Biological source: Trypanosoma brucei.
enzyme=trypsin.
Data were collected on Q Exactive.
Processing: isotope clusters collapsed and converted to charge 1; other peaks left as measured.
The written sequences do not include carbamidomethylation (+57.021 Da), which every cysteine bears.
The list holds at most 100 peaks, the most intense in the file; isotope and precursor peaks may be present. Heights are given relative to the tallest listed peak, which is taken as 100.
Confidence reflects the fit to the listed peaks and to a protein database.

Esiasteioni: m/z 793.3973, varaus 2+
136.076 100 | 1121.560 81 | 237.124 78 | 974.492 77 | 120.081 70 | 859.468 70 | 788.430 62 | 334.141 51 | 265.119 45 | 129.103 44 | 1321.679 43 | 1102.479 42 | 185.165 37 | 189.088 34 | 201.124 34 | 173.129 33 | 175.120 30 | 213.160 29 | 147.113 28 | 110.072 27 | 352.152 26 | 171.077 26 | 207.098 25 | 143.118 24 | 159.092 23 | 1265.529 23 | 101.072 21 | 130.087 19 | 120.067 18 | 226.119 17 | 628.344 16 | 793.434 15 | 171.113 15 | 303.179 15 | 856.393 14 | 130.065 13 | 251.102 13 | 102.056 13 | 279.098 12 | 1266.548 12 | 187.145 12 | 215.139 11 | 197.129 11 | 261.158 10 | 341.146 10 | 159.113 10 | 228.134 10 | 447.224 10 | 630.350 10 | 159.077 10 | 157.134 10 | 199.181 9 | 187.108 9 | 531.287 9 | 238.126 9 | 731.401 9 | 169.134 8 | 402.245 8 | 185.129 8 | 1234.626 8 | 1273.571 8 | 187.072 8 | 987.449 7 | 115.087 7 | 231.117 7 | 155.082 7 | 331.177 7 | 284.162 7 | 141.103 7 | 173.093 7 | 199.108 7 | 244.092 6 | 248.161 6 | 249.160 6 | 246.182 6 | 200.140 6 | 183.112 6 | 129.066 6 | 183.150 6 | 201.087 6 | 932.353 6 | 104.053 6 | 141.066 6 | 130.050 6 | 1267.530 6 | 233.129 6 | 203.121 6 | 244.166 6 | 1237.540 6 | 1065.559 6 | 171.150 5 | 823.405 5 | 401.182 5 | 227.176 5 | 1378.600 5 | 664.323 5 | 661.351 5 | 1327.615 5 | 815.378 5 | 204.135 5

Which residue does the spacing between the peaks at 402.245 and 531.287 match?
Observed difference: 129.042. Matching residue: glutamate (E). Residue mass: 129.043.

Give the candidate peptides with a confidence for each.
TYSLFDAGTVENLR (99%)

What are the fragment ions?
{"101.072": "int(AG-CO)", "102.056": "immonium E", "120.081": "immonium F", "129.066": "int(AG)", "136.076": "immonium Y", "141.066": "int(GT-H2O)", "159.077": "int(GT)", "173.129": "int(SL-CO)", "175.120": "y1", "183.112": "int(SL-H2O)", "187.072": "int(DA)", "200.140": "int(NL-CO)", "201.124": "int(SL)", "228.134": "int(NL)", "237.124": "a2", "238.126": "a2 13C", "244.092": "int(EN)", "251.102": "int(YS)", "261.158": "int(LF)", "265.119": "b2", "334.141": "b3-H2O", "352.152": "b3", "402.245": "y3", "447.224": "b4-H2O", "531.287": "y4", "630.350": "y5", "661.351": "y12 2+", "731.401": "y6", "788.430": "y7", "859.468": "y8", "974.492": "y9", "1121.560": "y10", "1234.626": "y11", "1321.679": "y12"}

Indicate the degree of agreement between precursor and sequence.
The theoretical value, m/z 793.3965, yields a relative error of +1.0 ppm.

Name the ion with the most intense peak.
m/z 136.076, ion immonium Y, the immonium ion of tyrosine.